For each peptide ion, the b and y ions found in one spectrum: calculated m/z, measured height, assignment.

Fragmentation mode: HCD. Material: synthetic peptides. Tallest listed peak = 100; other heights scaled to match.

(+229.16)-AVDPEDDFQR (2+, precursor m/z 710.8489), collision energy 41
175.119 = 41 = y1;
301.207 = 45 = b1;
303.178 = 7 = y2;
400.276 = 22 = b2;
450.246 = 58 = y3;
515.303 = 100 = b3;
565.273 = 32 = y4;
612.355 = 4 = b4;
680.300 = 10 = y5;
741.398 = 4 = b5;
809.342 = 1 = y6;
856.425 = 6 = b6;
906.395 = 66 = y7;
971.452 = 14 = b7;
1021.422 = 1 = y8;
1120.491 = 1 = y9

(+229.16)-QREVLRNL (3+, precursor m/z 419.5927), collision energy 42
132.102 = 15 = y1;
246.145 = 8 = y2;
257.669 = 48 = b2++;
258.169 = 10 = y4++;
322.190 = 95 = b3++;
358.229 = 100 = b1;
371.724 = 72 = b4++;
372.224 = 24 = y6++;
402.246 = 68 = y3;
428.266 = 54 = b5++;
450.275 = 9 = y7++;
506.317 = 6 = b6++;
515.330 = 46 = y4;
614.398 = 18 = y5;
643.372 = 4 = b3;
742.441 = 6 = b4;
743.441 = 11 = y6;
855.525 = 4 = b5

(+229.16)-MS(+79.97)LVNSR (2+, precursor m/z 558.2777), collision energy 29
175.119 = 53 = y1;
262.151 = 41 = y2;
361.211 = 31 = b1;
376.194 = 63 = y3;
475.262 = 24 = y4;
528.209 = 32 = b2;
588.346 = 100 = y5;
641.293 = 7 = b3;
740.362 = 40 = b4;
755.345 = 7 = y6;
854.404 = 18 = b5

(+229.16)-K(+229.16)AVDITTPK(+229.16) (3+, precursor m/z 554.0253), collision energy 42
237.168 = 9 = y2++;
294.218 = 7 = b1++;
329.736 = 14 = b2++;
376.276 = 34 = y1;
379.270 = 6 = b3++;
436.784 = 100 = b4++;
473.328 = 61 = y2;
493.326 = 10 = b5++;
543.850 = 8 = b6++;
574.376 = 11 = y3;
587.428 = 4 = b1;
594.374 = 3 = b7++;
675.424 = 8 = y4;
788.508 = 7 = y5;
872.561 = 12 = b4;
903.535 = 4 = y6;
985.645 = 4 = b5

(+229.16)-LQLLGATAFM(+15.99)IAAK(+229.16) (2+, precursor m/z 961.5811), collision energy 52
343.254 = 84 = b1;
376.276 = 18 = y1;
447.313 = 13 = y2;
471.313 = 100 = b2;
518.350 = 11 = y3;
549.315 = 1 = y8++;
584.397 = 33 = b3;
631.434 = 2 = y4;
697.481 = 13 = b4;
754.502 = 17 = b5;
825.540 = 7 = b6;
926.587 = 4 = b7;
997.624 = 1 = b8

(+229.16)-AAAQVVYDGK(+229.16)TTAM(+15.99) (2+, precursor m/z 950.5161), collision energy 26
237.090 = 3 = y2;
301.207 = 22 = b1;
372.244 = 28 = b2;
443.282 = 32 = b3;
571.340 = 39 = b4;
670.409 = 56 = b5;
731.427 = 27 = b10++;
769.477 = 46 = b6;
781.951 = 26 = b11++;
796.444 = 5 = y5;
832.475 = 48 = b12++;
853.465 = 80 = y6;
867.993 = 100 = b13++;
932.540 = 18 = b7;
968.492 = 12 = y7;
1047.567 = 69 = b8;
1131.555 = 24 = y8;
1230.624 = 18 = y9;
1329.692 = 7 = y10;
1528.788 = 4 = y12

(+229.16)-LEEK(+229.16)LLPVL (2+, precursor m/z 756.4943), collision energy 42
231.170 = 11 = y2;
328.223 = 12 = y3;
343.254 = 15 = b1;
441.307 = 2 = y4;
472.297 = 17 = b2;
479.802 = 69 = b4++;
536.344 = 100 = b5++;
592.886 = 67 = b6++;
601.339 = 20 = b3;
641.413 = 6 = b7++;
690.947 = 5 = b8++;
958.597 = 13 = b4;
1071.681 = 10 = b5;
1184.766 = 3 = b6

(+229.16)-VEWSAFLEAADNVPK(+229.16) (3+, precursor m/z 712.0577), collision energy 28
237.168 = 3 = y2++;
376.276 = 5 = y1;
473.328 = 100 = y2;
572.397 = 5 = y3;
644.361 = 2 = b3;
686.440 = 6 = y4;
731.393 = 1 = b4;
801.467 = 7 = y5;
802.430 = 11 = b5;
872.504 = 4 = y6;
943.541 = 1 = y7;
949.498 = 14 = b6;
1062.582 = 5 = b7;
1191.625 = 4 = b8;
1262.662 = 2 = b9;
1333.699 = 1 = b10

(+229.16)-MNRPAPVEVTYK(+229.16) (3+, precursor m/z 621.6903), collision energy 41
316.181 = 22 = b3++;
361.211 = 22 = b1;
364.707 = 3 = b4++;
370.231 = 3 = y4++;
376.276 = 100 = y1;
400.226 = 10 = b5++;
448.752 = 19 = b6++;
475.254 = 18 = b2;
484.287 = 40 = y6++;
498.287 = 16 = b7++;
539.339 = 61 = y2;
562.808 = 85 = b8++;
612.342 = 21 = b9++;
631.355 = 13 = b3;
640.387 = 79 = y3;
662.866 = 16 = b10++;
728.407 = 7 = b4;
739.455 = 37 = y4;
744.398 = 4 = b11++;
799.445 = 7 = b5;
868.498 = 30 = y5;
896.497 = 4 = b6;
967.566 = 24 = y6;
995.566 = 4 = b7;
1064.619 = 18 = y7;
1124.608 = 33 = b8;
1223.677 = 4 = b9;
1232.709 = 10 = y9

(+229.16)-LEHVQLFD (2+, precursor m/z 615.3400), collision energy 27
281.113 = 7 = y2;
354.716 = 6 = b4++;
394.197 = 4 = y3;
418.745 = 100 = b5++;
472.297 = 3 = b2;
475.287 = 88 = b6++;
522.256 = 4 = y4;
548.821 = 19 = b7++;
609.356 = 13 = b3;
708.424 = 15 = b4;
836.483 = 8 = b5;
949.567 = 2 = b6